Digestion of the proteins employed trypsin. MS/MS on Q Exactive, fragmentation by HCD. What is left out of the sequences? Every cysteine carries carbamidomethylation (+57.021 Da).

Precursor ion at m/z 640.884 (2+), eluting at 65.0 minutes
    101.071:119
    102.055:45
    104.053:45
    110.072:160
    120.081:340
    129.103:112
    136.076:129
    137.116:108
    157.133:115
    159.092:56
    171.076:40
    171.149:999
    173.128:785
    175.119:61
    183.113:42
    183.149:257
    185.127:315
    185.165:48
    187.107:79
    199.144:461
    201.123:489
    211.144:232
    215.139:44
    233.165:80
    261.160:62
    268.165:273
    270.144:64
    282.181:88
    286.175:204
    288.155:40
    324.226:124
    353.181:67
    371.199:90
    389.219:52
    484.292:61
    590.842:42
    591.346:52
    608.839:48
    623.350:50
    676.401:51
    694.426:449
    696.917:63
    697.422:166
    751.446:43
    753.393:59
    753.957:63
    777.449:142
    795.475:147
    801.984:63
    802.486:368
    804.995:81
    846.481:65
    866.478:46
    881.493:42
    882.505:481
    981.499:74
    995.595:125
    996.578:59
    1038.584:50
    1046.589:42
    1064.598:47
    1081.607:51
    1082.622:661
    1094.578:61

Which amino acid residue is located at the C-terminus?
Arginine, symbol R.

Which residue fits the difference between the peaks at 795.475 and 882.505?
Observed 87.030, residue mass 87.032, matched to serine (S).

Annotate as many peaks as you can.
* 185.127 = y_1 +R(+10)
* 484.292 = y_3 +IW
* 694.426 = y_5 +PI
* 795.475 = y_6 +T
* 882.505 = y_7 +S
* 995.595 = y_8 +L
* 1082.622 = y_9 +S
* 591.346 = y_10^2 +V
* 199.144 = b_2 +VV
* 286.175 = b_3 +S
* 268.165 = b_3-18
* 171.149 = a_2
* 173.128 = internal SL-28
* 183.113 = internal SL-18
* 183.149 = internal PI-28
* 187.107 = internal VS
* 201.123 = internal SL
* 211.144 = internal PI
* 270.144 = internal SLS-18
* 288.155 = internal SLS
* 324.226 = internal PII
* 159.092 = immonium W

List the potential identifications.
VVSLSTPIIWR(+10) (prob. 0.99)

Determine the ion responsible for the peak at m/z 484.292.
Ion: y_3. m/z: 484.292. Corresponds to the last 3 residues (IWR), charge 1+.

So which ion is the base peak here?
The signal at m/z 171.149 is annotated a_2: the first 2 residues (VV), charge 1+, minus CO.